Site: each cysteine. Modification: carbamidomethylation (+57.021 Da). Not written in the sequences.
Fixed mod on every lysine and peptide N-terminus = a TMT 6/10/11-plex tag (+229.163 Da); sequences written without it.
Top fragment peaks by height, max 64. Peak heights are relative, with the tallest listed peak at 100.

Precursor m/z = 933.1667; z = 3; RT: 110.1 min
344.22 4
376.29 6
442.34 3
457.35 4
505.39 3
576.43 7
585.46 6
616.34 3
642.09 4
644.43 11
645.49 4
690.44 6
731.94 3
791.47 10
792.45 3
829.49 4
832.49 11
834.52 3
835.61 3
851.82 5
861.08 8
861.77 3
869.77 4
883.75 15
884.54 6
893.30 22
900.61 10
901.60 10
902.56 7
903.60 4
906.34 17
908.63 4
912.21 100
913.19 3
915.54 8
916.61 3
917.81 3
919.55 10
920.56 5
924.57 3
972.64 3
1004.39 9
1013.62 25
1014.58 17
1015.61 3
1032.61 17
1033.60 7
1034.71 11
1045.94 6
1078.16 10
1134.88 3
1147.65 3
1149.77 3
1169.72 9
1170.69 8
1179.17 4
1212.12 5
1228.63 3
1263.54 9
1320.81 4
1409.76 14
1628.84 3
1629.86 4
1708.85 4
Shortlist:
#1 LVSDGQALPEM[Oxidation]EIHLQTNAEK - 0.99
Mass error: +1.8 ppm
Cleavages seen: 14 of 20
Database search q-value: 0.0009
Source protein: Heat shock protein 75 kDa, mitochondrial (TRAP1, Q12931)
Location: 131-151
Residues the ladder does not order: L1-V2, S3-D4, G5-Q6, P9-E12
Peak identities:
ion	m/z
y1+	376.29
b2+	442.34
y2+	505.39
y3+	576.43
y8++	585.46
y9++	642.09
b4+	644.43
b4+ M+1	645.49
y4+	690.44
y5+	791.47
y5+ M+1	792.45
b6+	829.49
y12-H2O++	835.61
b14++	883.75
y13++	893.30
b7+	900.61
y6+	919.55
y6+ M+1	920.56
b16++	1004.39
b8+	1013.62
y7+	1032.61
y7+ M+1	1033.60
y8+	1169.72
y8+ M+1	1170.69
b13+	1628.84

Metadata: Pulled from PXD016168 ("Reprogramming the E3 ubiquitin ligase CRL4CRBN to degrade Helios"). The sample comes from Homo sapiens. Digestion enzyme: trypsin. MS instrument: Orbitrap Fusion Lumos | fragmentation: CID. Fragment m/z values are accurate only to about 0.5.